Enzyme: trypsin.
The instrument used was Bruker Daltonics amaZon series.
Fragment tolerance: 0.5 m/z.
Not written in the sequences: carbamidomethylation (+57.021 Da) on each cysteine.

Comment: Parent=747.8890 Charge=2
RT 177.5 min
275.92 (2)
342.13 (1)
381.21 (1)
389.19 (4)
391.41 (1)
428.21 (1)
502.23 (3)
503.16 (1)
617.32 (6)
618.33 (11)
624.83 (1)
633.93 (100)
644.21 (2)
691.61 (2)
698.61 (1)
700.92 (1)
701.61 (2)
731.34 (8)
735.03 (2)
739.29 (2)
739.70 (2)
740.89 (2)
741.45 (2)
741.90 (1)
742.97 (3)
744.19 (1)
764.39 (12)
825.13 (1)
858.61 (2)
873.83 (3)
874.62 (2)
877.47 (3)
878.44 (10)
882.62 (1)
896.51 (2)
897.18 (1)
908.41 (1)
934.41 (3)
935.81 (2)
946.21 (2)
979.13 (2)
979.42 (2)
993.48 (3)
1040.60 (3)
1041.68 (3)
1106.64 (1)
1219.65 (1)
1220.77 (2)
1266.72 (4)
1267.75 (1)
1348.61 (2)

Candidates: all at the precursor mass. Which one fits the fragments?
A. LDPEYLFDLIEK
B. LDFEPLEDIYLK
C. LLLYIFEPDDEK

A = LDPEYLFDLIEK. Counting the matched b and y ions gives 17 for A, 4 for B and 6 for C.

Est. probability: 0.99
Fragment assignments: y3 = 389.19, y4 = 502.23, y4 isotope = 503.16, y5 = 617.32, b5 = 618.33, y10++ = 633.93, b6 = 731.34, y6 = 764.39, y7 = 877.47, b7 = 878.44, b8 = 993.48, y8 = 1040.60, y10 = 1266.72, y10 isotope = 1267.75, b11 = 1348.61